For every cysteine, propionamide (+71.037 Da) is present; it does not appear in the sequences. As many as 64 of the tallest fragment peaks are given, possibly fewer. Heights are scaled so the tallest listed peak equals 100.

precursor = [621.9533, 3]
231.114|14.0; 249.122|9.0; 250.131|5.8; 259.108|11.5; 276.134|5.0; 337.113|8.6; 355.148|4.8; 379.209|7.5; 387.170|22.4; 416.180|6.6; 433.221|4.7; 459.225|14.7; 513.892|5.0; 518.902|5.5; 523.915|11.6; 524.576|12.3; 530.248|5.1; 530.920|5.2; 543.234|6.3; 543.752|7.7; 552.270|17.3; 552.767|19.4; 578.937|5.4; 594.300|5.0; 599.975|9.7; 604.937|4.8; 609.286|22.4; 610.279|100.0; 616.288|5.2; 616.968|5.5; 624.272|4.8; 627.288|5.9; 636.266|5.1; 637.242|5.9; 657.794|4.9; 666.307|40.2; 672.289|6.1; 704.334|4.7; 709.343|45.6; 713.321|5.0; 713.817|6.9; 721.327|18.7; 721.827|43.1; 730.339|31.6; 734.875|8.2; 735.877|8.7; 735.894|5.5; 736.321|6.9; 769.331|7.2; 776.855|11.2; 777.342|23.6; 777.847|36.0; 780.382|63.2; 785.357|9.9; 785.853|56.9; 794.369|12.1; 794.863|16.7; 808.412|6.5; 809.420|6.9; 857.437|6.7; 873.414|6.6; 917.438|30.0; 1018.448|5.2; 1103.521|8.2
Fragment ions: 379.21 is y3 +GFR | 610.28 is y5 +GC | 709.34 is y6 +V | 780.38 is y7 +A | 917.44 is y8 +H | 459.23 is y8²⁺ | 1103.52 is y9 +W | 552.27 is y9²⁺ | 609.29 is y10²⁺ +N | 666.31 is y11²⁺ +N | 730.34 is y12²⁺ +Q | 794.37 is y13²⁺ +Q | 578.94 is y14³⁺ +F | 543.75 is y9-NH3²⁺ | 657.79 is y11-NH3²⁺ | 721.83 is y12-NH3²⁺ | 785.85 is y13-NH3²⁺ | 259.11 is b2-H2O | 387.17 is b3-H2O | 249.12 is a2 | 276.13 is int FQ | 543.23 is int QNNW | 552.77 is y9²⁺+i
Candidates:
* EFQQNNWHAVGCGFR: 0.99
Modifications: only the fixed ones | Chemical formula: C82H114N26O23S | Theoretical neutral mass: 1862.8271 Da | Matched intensity: 63% | Backbone bonds with an ion: 11 of 14 | Protein: Methionine adenosyltransferase 2 subunit beta (MAT2B, Q9NZL9) | Protein positions: 47-61 | Protein's organism: Homo sapiens | Order taken from the database: G11-C12, G13-R15

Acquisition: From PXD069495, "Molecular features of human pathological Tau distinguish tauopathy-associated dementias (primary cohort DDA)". The material is from Homo sapiens. The proteins underwent trypsin digestion. Measured on timsTOF Pro.